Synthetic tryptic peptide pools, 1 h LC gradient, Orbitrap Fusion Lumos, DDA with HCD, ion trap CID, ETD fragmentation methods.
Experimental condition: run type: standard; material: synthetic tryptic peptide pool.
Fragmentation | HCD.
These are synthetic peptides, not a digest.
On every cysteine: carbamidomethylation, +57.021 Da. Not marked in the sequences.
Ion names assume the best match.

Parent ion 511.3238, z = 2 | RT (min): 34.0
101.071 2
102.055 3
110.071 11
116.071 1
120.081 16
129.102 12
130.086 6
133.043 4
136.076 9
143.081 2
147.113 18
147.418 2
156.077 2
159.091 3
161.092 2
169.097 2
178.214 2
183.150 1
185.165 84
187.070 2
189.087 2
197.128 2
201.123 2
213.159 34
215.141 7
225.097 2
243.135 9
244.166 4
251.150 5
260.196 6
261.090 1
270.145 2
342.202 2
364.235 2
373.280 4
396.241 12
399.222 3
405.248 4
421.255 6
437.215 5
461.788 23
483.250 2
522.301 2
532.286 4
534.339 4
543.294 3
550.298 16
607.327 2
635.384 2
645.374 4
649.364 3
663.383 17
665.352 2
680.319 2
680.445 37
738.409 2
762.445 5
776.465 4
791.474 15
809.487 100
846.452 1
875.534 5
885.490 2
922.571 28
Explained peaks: 147.113 y1 +K, 260.196 y2 +I, 373.280 y3 +L, 680.445 y6 +GIH, 809.487 y7 +E, 405.248 y7++, 922.571 y8 +L, 461.788 y8++, 213.159 b2 +VL, 342.202 b3 +E, 399.222 b4 +G, 649.364 b6 +IH, 762.445 b7 +L, 875.534 b8 +I, 129.102 y1-H2O, 130.086 y1-NH3, 791.474 y7-H2O, 396.241 y7-H2O++, 185.165 a2, 187.070 int. EG, 215.141 int. LE-CO, 243.135 int. LE, 251.150 int. IH, 364.235 int. IHL, 421.255 int. GIHL, 437.215 int. EGIH, 102.055 imm(E), 110.071 imm(H)
Likeliest peptide: VLEGIHLIK (high)
Mods: none
Formula: C48H84N12O12
Mass error: -0.1 ppm
Cleavages seen: 7 of 8
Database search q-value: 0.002